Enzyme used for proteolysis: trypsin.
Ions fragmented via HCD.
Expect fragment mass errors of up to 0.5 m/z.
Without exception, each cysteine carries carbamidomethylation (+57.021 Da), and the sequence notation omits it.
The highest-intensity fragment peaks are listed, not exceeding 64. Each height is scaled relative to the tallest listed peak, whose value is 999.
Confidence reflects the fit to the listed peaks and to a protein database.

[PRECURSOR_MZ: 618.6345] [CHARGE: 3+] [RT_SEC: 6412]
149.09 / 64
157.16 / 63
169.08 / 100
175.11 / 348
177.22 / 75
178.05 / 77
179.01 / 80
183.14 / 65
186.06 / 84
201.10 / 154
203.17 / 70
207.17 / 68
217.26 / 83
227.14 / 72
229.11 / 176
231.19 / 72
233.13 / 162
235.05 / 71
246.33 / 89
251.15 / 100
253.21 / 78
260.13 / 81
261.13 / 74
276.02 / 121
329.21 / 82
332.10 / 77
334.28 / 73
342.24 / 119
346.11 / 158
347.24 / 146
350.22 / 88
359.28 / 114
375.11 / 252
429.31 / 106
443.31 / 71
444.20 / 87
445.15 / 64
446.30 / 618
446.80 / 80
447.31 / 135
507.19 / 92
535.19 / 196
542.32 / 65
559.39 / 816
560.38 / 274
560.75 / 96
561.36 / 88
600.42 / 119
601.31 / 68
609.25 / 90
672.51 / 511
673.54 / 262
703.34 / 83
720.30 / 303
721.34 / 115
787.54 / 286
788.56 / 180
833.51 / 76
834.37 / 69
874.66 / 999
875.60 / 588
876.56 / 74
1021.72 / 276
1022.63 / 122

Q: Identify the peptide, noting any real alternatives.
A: CDVCGQLFSDLLSLAR (prob. 99%)

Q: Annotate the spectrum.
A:
175.11  y1
246.33  y2
359.28  y3
446.30  y4
559.39  y5
672.51  y6
787.54  y7
874.66  y8
1021.72  y9
276.02  b2
375.11  b3
535.19  b4
720.30  b6
833.51  b7
157.16  y1-H2O
229.11  y2-NH3
342.24  y3-NH3
542.32  y5-NH3
703.34  b6-NH3
507.19  a4
560.38  y5 13C
673.54  y6 13C
721.34  b6 13C
788.56  y7 13C
875.60  y8 13C
1022.63  y9 13C

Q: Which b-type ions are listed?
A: b2, b3, b4, b6 and b7.